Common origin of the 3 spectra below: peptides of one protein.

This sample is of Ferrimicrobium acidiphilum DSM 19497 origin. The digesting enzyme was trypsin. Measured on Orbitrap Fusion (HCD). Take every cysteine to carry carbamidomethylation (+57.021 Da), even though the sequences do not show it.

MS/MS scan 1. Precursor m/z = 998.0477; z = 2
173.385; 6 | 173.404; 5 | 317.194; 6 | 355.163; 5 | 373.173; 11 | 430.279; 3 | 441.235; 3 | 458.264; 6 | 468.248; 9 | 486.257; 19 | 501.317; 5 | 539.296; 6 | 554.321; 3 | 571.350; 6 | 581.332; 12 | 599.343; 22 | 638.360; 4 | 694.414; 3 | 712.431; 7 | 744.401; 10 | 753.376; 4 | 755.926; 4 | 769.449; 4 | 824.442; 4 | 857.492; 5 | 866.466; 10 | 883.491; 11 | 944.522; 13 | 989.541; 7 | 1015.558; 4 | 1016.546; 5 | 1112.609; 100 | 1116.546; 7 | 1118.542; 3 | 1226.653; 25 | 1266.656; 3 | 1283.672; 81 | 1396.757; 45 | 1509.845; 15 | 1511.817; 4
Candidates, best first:
1) IDGSLLLGNPASINEALAAR [confident]
Fragment annotation:
317.194: y(3)
355.163: b(4)-H2O
373.173: b(4)
430.279: y(4)
458.264: a(5)
468.248: b(5)-H2O
486.257: b(5)
501.317: y(5)
571.350: a(6)
581.332: b(6)-H2O
599.343: b(6)
694.414: b(7)-H2O
712.431: b(7)
744.401: y(7)
769.449: b(8)
857.492: y(8)
866.466: b(9)-NH3
883.491: b(9)
944.522: y(9)
989.541: parent-NH3++
1015.558: y(10)
1112.609: y(11)
1226.653: y(12)
1266.656: y(13)-NH3
1283.672: y(13)
1396.757: y(14)
1509.845: y(15)

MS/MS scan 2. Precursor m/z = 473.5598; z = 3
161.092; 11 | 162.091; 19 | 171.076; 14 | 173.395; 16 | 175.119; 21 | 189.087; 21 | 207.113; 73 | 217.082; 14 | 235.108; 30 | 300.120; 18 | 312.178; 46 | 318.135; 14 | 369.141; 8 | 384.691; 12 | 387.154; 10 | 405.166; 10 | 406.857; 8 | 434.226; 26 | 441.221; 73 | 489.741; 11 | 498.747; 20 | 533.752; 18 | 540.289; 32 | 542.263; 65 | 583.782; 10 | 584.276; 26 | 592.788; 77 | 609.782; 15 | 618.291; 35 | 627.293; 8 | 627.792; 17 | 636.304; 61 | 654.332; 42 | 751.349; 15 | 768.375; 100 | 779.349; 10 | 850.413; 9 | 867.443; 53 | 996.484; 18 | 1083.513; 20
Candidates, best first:
1) FSTSEVNNVEHR [confident]
Fragment annotation:
161.092: internal ST-CO
171.076: internal ST-H2O
175.119: y(1)
189.087: internal ST
207.113: a(2)
217.082: internal SE
235.108: b(2)
312.178: y(2)
384.691: y(6)++
434.226: y(7)++
441.221: y(3)
489.741: y(8)-H2O++
498.747: y(8)++
533.752: y(9)-NH3++
540.289: y(4)
542.263: y(9)++
583.782: y(10)-H2O++
584.276: y(10)-NH3++
592.788: y(10)++
627.293: y(11)-H2O++
627.792: y(11)-NH3++
636.304: y(11)++
654.332: y(5)
751.349: y(6)-NH3
768.375: y(6)
850.413: y(7)-NH3
867.443: y(7)
996.484: y(8)
1083.513: y(9)

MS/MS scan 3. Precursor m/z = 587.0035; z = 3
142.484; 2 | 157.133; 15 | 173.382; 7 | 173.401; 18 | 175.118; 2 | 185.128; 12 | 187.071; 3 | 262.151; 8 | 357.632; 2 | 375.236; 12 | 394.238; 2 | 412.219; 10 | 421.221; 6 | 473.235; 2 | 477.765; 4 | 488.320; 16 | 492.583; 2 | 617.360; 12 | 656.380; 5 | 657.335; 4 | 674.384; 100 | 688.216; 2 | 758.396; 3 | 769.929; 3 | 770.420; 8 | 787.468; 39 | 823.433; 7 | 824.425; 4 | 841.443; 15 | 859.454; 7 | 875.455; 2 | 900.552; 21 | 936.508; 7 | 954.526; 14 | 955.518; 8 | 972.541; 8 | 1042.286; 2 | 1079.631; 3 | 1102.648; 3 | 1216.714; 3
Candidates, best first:
1) ALGTSLNTTLLGELLSR [confident]
Fragment annotation:
157.133: a(2)
175.118: y(1)
185.128: b(2)
187.071: internal GE
262.151: y(2)
375.236: y(3)
394.238: y(7)++
412.219: b(5)-H2O
488.320: y(4)
617.360: y(5)
656.380: y(6)-H2O
674.384: y(6)
787.468: y(7)
841.443: b(9)-H2O
859.454: b(9)
900.552: y(8)
954.526: b(10)-H2O
955.518: b(10)-NH3
972.541: b(10)
1102.648: y(10)

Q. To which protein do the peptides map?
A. NADH-quinone oxidoreductase (nqo3, A0A0D8FYQ4).

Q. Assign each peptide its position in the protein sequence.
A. FSTSEVNNVEHR (269-280), IDGSLLLGNPASINEALAAR (357-376), ALGTSLNTTLLGELLSR (459-475).

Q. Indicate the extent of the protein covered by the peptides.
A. Residues covered: 49; residues in the protein: 838; coverage: 6%.